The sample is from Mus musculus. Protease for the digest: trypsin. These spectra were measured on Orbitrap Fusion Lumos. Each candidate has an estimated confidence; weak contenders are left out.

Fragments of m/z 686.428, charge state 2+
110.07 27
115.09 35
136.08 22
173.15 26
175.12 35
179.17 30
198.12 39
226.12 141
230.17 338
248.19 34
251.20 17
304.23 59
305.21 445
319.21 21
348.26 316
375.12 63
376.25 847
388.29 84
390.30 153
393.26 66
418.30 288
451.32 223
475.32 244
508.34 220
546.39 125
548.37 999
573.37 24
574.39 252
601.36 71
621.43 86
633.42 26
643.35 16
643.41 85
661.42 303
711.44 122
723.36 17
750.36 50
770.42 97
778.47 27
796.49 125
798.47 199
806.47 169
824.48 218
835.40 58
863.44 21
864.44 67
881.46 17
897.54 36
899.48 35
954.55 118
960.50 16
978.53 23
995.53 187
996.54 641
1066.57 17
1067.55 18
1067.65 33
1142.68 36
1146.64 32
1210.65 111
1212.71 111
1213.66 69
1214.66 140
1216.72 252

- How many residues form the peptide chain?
  A total of 7 residues.

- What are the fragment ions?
  548.37 is y(2); 305.21 is whole tag; 661.42 is b(4); 418.30 is b(1); 574.39 is b(3); 475.32 is b(2); 451.32 is y(1); 824.48 is b(5); 798.47 is y(4); 806.47 is b(5)-H2O; 390.30 is a(1); 546.39 is a(3); 796.49 is a(5); 711.44 is y(3); 954.55 is y(6); 643.41 is b(4)-H2O; 897.54 is y(5); 633.42 is a(4); 136.08 is immonium Y

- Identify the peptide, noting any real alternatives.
  [TMTpro]-LGVSYPK[TMTpro]
Estimated confidence: confident, 99%

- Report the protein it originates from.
  UDP-N-acetylhexosamine pyrophosphorylase (Uap1, Q91YN5), residues 116 to 122.